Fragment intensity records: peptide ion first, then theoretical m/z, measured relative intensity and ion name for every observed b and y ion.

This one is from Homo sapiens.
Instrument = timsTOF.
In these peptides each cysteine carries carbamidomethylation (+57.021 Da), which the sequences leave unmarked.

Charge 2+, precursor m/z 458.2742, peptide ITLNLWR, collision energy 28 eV
215.139,"60" (b2)
474.282,"55" (y3)
588.325,"76" (y4)
701.409,"45" (y5)
741.429,"100" (b6)
802.457,"49" (y6)

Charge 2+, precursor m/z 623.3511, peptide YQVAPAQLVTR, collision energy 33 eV
292.129,"72" (b2)
375.235,"14" (y3)
391.198,"44" (b3)
462.235,"49" (b4)
488.319,"20" (y4)
616.378,"14" (y5)
630.325,"22" (b6)
687.415,"19" (y6)
784.468,"100" (y7)
855.505,"40" (y8)
871.467,"28" (b8)
954.573,"59" (y9)
1071.583,"10" (b10)
1082.632,"9" (y10)

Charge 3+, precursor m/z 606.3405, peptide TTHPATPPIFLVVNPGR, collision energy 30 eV
321.190,"48" (y6++)
329.193,"27" (y3)
340.162,"30" (b3)
353.680,"45" (b7++)
377.732,"63" (y7++)
402.206,"28" (b8++)
437.214,"21" (b4)
443.236,"52" (y4)
458.748,"44" (b9++)
532.282,"60" (b10++)
542.305,"100" (y5)
588.824,"58" (b11++)
604.861,"56" (y11++)
609.299,"59" (b6)
638.358,"43" (b12++)
641.373,"88" (y6)
706.352,"54" (b7)
754.457,"20" (y7)
803.405,"10" (b8)
901.525,"24" (y8)
916.489,"27" (b9)
1014.609,"20" (y9)
1063.557,"32" (b10)
1111.662,"25" (y10)
1176.641,"41" (b11)

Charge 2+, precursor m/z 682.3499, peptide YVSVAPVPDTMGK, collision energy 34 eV
350.171,"50" (b3)
520.277,"35" (b5)
648.302,"86" (y6)
844.423,"100" (y8)
915.460,"65" (y9)
1014.529,"83" (y10)
1101.561,"60" (y11)

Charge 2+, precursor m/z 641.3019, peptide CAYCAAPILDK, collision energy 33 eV
232.075,"17" (b2)
262.140,"49" (y2)
375.224,"38" (y3)
395.138,"63" (b3)
488.308,"26" (y4)
555.169,"57" (b4)
585.361,"99" (y5)
626.206,"13" (b5)
656.398,"48" (y6)
697.243,"18" (b6)
727.435,"100" (y7)
887.466,"62" (y8)
907.380,"18" (b8)
1050.529,"51" (y9)
1121.566,"38" (y10)

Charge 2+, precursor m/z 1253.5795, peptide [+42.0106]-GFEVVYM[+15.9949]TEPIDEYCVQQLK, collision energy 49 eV
516.314,"100" (y4)
615.382,"53" (y5)
775.413,"32" (y6)
884.386,"64" (b7)
985.434,"63" (b8)
1067.519,"34" (y8)
1182.546,"24" (y9)
1295.630,"54" (y10)
1392.683,"33" (y11)
1521.725,"35" (y12)
1622.773,"22" (y13)

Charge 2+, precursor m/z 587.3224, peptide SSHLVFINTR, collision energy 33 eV
276.167,"26" (y2)
312.130,"36" (b3)
390.210,"19" (y3)
425.214,"14" (b4)
503.294,"29" (y4)
524.283,"21" (b5)
650.362,"100" (y5)
671.351,"15" (b6)
749.430,"39" (y6)
784.435,"9" (b7)
862.515,"22" (y7)
898.478,"10" (b8)
999.573,"7" (y8)

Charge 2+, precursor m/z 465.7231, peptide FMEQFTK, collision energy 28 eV
248.160,"24" (y2)
279.116,"13" (b2)
395.229,"7" (y3)
408.159,"18" (b3)
523.287,"16" (y4)
536.217,"24" (b4)
652.330,"55" (y5)
683.286,"30" (b5)
783.371,"100" (y6)